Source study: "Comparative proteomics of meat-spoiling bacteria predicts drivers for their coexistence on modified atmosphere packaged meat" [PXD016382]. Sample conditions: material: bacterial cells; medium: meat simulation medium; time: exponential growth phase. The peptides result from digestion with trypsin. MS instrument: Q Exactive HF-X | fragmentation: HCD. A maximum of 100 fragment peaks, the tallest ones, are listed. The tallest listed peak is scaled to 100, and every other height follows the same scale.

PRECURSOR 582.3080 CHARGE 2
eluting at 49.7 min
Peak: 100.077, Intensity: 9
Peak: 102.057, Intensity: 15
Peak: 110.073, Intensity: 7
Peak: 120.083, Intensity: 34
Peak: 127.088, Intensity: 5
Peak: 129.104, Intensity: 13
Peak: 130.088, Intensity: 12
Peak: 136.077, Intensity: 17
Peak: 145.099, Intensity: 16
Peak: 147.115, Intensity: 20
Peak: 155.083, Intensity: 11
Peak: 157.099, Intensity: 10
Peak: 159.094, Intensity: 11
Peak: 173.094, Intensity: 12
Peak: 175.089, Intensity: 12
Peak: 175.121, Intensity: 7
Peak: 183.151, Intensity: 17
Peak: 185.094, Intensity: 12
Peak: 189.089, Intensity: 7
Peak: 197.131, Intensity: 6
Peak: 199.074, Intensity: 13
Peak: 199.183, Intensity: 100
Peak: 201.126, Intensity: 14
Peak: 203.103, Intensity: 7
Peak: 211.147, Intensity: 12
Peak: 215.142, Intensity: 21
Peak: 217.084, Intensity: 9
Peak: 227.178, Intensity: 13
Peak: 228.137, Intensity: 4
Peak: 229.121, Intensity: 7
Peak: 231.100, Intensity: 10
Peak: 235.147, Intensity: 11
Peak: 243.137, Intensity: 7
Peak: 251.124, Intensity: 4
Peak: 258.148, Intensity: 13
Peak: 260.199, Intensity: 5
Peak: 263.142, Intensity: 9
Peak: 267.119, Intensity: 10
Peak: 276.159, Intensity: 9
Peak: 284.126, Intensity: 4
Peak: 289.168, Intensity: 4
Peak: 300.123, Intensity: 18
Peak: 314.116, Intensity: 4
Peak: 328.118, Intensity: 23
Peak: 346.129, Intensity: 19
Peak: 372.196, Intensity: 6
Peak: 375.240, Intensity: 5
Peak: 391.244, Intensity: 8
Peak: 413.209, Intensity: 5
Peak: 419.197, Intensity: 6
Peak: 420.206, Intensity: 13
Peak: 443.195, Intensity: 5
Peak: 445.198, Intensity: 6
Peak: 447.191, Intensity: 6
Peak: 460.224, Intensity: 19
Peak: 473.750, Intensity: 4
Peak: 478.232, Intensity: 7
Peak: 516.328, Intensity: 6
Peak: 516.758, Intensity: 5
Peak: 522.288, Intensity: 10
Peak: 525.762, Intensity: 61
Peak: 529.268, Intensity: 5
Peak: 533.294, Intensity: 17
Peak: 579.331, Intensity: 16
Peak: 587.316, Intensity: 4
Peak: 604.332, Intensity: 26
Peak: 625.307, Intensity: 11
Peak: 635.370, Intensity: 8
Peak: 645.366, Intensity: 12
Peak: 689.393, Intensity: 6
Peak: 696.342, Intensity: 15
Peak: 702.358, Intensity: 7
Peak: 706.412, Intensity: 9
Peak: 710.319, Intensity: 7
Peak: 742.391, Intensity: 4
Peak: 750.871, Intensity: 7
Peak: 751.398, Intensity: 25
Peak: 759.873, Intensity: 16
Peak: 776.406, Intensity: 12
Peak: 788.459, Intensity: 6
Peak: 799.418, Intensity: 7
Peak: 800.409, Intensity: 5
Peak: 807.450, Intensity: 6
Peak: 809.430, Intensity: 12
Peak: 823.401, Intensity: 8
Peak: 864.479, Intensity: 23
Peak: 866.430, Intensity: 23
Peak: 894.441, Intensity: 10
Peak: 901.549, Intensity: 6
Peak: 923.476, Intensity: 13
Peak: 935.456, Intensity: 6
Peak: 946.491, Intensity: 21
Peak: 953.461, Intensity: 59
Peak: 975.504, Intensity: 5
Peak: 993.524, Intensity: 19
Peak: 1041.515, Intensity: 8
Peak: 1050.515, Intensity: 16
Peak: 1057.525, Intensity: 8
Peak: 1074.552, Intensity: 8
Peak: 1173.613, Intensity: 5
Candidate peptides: {"LPSDFALMNR": "99%"}
Modified residues: none
Elemental formula: C51H82N14O15S
Calculated mass: 1162.5805 Da
Mass error: +18.0 ppm
Matched intensity: 28%
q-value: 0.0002
Precursor neutral mass: 1162.601 Da
Stretches of unproven order: none
Labelled peaks:
mz,ion
175.12,y_1
289.17,y_2
420.21,y_3
533.29,y_4
604.33,y_5
751.40,y_6
866.43,y_7
953.46,y_8
1050.52,y_9
525.76,y_9^2
211.15,b_2
413.21,b_4
935.46,y_8-H2O
516.76,y_9-H2O^2
183.15,a_2
300.12,PSD internal
447.19,PSDF internal
120.08,immonium F